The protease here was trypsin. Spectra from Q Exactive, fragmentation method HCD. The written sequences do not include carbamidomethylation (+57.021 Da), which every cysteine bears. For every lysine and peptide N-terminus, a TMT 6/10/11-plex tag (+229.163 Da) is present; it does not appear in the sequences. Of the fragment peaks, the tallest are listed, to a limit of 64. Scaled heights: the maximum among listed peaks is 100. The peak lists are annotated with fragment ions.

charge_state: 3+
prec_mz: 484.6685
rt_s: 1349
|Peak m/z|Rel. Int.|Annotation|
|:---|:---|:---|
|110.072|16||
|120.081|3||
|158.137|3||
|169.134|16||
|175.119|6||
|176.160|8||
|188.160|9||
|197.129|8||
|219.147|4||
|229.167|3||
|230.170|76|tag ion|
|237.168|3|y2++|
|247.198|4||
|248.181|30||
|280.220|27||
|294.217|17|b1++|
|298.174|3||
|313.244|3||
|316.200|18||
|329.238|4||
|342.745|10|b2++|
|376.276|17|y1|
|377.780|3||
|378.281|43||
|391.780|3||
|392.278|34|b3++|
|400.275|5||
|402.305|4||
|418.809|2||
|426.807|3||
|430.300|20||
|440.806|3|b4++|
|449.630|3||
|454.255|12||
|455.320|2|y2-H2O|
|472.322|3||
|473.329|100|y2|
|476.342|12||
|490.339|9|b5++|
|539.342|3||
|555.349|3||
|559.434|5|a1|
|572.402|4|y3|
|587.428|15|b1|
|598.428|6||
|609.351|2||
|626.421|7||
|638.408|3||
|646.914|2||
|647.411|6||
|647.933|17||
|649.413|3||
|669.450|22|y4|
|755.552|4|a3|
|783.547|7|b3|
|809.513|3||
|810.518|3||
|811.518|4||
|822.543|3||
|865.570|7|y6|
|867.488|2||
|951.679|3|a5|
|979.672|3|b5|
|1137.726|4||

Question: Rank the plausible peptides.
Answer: KPVPVPK
ID confidence: 0.99

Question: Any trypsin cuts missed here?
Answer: None were missed.

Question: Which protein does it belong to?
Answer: Titin (TTN, Q8WZ42), residues 10256 to 10262.

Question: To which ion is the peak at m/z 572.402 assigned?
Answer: m/z 572.402 is assigned as y3, that is, the last 3 residues (VPK), charge 1+.

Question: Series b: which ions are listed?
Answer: b1, b2, b3, b4 and b5.